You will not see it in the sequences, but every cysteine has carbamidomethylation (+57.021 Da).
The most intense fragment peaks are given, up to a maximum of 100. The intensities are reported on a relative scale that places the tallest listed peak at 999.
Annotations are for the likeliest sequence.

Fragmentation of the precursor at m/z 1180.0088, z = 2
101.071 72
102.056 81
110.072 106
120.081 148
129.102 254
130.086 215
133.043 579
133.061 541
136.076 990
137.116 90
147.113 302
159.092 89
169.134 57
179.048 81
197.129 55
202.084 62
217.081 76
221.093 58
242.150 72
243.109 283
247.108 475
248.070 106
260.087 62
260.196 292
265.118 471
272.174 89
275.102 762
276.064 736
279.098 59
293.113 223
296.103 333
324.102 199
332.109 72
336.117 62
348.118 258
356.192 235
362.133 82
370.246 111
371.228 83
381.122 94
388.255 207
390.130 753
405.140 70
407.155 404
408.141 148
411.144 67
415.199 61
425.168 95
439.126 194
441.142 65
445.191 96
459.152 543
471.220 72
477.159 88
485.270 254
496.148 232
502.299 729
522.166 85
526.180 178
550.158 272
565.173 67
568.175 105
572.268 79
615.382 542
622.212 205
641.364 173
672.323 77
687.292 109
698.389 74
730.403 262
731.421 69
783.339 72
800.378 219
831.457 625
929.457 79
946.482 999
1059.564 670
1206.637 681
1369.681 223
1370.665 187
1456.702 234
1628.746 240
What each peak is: 147.11 (y1); 260.20 (y2); 388.26 (y3); 502.30 (y4); 615.38 (y5); 730.40 (y6); 831.46 (y7); 946.48 (y8); 1059.56 (y9); 1206.64 (y10); 293.11 (b2); 408.14 (b3); 568.18 (b4); 129.10 (y1-H2O); 130.09 (y1-NH3); 370.25 (y3-H2O); 371.23 (y3-NH3); 485.27 (y4-NH3); 929.46 (y8-NH3); 275.10 (b2-H2O); 390.13 (b3-H2O); 550.16 (b4-H2O); 102.06 (a1); 265.12 (a2); 217.08 (int DT); 221.09 (int YG); 242.15 (int QL); 243.11 (int NQ); 248.07 (int DC-CO); 260.09 (int GDS); 276.06 (int DC); 279.10 (int YD); 324.10 (int CY); 332.11 (int DTD); 336.12 (int YGD); 356.19 (int LNQ); 381.12 (int CYG); 439.13 (int YDC); 445.19 (int IDTD); 471.22 (int DLNQ); 496.15 (int DCYG); 101.07 (imm(Q)); 120.08 (imm(F)); 133.04 (imm(C(cam))); 136.08 (imm(Y))
Candidates:
1. EYDCYGDSYFIDTDLNQLK, probability 0.99
Mods: only the fixed ones
Elemental formula: C104H147N23O38S
Theoretical neutral mass: 2357.9998 Da
Intensity explained: 69%
Bonds covered: 13 of 18
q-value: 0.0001
Species: Homo sapiens
Observed mass: 2358.003 Da

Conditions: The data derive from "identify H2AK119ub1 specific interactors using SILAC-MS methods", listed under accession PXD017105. Sampled organism(s): Homo sapiens. Sample details: strain: HEK293T; material: nuclear extract pull-down; extract: mononucleosome pull-down, in-gel digest; bait: H2AK119ub1 mononucleosome and unmodified H2A mononucleosome mixed. Proteins were proteolysed with trypsin. Instrument and fragmentation method: Q Exactive, HCD.